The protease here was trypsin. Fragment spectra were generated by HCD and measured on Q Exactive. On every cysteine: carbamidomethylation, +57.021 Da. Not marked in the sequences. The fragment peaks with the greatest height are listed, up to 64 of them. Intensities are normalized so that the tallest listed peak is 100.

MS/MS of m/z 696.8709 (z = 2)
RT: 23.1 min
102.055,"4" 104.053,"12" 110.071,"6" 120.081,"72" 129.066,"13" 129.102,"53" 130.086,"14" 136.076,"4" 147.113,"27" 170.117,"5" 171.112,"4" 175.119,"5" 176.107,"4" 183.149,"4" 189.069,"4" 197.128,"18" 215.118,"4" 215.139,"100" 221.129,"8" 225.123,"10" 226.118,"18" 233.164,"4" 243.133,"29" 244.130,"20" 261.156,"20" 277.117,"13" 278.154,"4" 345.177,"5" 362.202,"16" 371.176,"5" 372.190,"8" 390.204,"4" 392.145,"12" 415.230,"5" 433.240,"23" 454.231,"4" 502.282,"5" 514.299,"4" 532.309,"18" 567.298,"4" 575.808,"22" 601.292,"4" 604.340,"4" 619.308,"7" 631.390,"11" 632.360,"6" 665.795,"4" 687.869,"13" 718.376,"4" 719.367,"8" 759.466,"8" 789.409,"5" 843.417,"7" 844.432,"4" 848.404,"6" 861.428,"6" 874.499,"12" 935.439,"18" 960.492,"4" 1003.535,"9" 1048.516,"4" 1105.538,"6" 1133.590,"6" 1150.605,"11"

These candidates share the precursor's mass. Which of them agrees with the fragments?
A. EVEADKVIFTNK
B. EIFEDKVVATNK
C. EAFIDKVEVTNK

Selected: B, EIFEDKVVATNK. Matches among the b and y ions: 4 for A, 16 for B and 4 for C.

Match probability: 0.99
Marked peaks: 215.14 (a(2)); 120.08 (imm. F); 129.10 (y(1)-H2O); 243.13 (b(2)); 147.11 (y(1)); 433.24 (y(4)); 575.81 (y(10)++); 244.13 (y(2)-NH3); 261.16 (y(2)); 532.31 (y(5)); 362.20 (y(3)); 130.09 (y(1)-NH3); 277.12 (FE internal); 687.87 (precursor-H2O++); 392.15 (FED internal); 874.50 (y(8)); 1150.61 (y(10)); 225.12 (b(2)-H2O); 1003.54 (y(9)); 372.19 (b(3)-H2O); 759.47 (y(7)); 843.42 (b(7)-H2O); 861.43 (b(7)); 1133.59 (y(10)-NH3); 632.36 (y(11)++); 502.28 (y(9)++); 345.18 (y(3)-NH3); 415.23 (y(4)-H2O); 567.30 (y(10)-NH3++); 102.06 (a(1)); 171.11 (VA internal); 514.30 (y(5)-H2O); 960.49 (b(8)); 390.20 (b(3))